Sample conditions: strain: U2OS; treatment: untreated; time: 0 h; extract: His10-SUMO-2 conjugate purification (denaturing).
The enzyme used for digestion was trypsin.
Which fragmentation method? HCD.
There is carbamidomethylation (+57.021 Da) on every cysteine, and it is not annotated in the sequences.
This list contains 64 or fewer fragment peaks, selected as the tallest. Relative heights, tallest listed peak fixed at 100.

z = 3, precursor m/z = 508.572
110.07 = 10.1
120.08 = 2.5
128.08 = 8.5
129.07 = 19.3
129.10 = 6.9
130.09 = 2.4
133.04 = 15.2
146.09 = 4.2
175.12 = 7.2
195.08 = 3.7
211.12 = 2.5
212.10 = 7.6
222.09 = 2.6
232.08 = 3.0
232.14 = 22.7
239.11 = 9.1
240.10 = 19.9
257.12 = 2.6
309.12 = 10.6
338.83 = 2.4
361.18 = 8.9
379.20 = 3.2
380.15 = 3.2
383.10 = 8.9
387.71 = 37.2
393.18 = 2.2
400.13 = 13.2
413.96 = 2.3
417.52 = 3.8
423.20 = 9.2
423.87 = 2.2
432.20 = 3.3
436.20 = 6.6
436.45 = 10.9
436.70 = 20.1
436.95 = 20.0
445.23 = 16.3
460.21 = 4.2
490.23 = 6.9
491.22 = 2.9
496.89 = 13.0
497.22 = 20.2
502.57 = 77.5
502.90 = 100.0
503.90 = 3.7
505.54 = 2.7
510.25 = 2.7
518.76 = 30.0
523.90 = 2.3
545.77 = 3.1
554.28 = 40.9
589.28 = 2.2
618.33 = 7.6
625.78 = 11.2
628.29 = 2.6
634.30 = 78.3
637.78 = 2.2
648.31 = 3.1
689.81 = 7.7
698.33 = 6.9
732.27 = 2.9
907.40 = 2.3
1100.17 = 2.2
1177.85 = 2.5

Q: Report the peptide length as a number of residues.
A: 12 residues in total.

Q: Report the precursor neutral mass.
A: M = (m/z − 1.00728) × 3 = 1522.694 Da.

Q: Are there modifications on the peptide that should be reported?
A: Nope.

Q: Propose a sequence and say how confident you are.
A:
#1 QQCAFDRKEEGR [0.99]

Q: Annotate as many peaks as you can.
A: y1+ (175.12), y2+ (232.14), y3+ (361.18), y4+ (490.23), y5+ (618.33), y6++ (387.71), y7++ (445.23), y8++ (518.76), y9++ (554.28), y10++ (634.30), y10+++ (423.20), y11++ (698.33), b2+ (257.12), y6-NH3++ (379.20), y8-NH3++ (510.25), y9-NH3++ (545.77), y10-NH3++ (625.78), y11-NH3++ (689.81), b2-H2O+ (239.11), b2-NH3+ (240.10), b3-NH3+ (400.13), b6-H2O+ (732.27), b10-H2O++ (637.78), prec-H2O+++ (502.57), prec-NH3+++ (502.90), internal-CA (232.08), imm F (120.08), imm C(cam) (133.04)